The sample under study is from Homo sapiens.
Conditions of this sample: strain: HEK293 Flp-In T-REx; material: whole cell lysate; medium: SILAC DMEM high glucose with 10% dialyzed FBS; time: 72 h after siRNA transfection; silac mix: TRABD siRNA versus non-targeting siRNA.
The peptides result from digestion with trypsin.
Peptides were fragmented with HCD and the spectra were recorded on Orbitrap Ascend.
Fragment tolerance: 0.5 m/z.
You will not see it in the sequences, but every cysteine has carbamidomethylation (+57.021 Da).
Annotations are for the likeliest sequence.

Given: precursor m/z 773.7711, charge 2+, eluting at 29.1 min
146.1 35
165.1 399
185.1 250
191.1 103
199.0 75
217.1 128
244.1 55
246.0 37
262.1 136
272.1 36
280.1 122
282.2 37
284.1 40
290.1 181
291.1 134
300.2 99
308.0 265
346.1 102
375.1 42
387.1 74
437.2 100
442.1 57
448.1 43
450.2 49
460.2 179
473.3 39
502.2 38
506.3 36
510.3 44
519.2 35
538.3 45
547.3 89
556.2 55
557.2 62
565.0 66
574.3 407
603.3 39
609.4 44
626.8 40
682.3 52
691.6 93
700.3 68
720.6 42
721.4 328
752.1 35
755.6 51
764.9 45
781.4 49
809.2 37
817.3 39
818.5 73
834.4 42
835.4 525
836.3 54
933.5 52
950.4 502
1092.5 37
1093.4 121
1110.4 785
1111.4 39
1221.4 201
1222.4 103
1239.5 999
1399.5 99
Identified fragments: y1 +R(+10.01) at 185.1; y2 +D at 300.2; y3 +C at 460.2; y4 +N at 574.3; y5 +F at 721.4; y6 +N at 835.4; y7 +D at 950.4; y8 +C at 1110.4; y9 +E at 1239.5; y10 +C at 1399.5; y10^2 at 700.3; b2 +FC at 308.0; b3 +E at 437.2; y2-H2O at 282.2; y3-H2O at 442.1; y4-H2O at 556.2; y4-NH3 at 557.2; y6-H2O at 817.3; y8-H2O at 1092.5; y8-NH3 at 1093.4; y9-H2O at 1221.4; y10-H2O^2 at 691.6; b2-H2O at 290.1; a2 at 280.1; precursor-H2O^2 at 764.9; y6 isotope at 836.3; y8 isotope at 1111.4
Peptide: FCECDNFNCDR(+10.01), probability 99%
Elemental formula: C54[13C]6H85N15[15N]4O23S3; Calculated mass: 1545.5311 Da; Matched intensity: 69%; Stretches of unproven order: none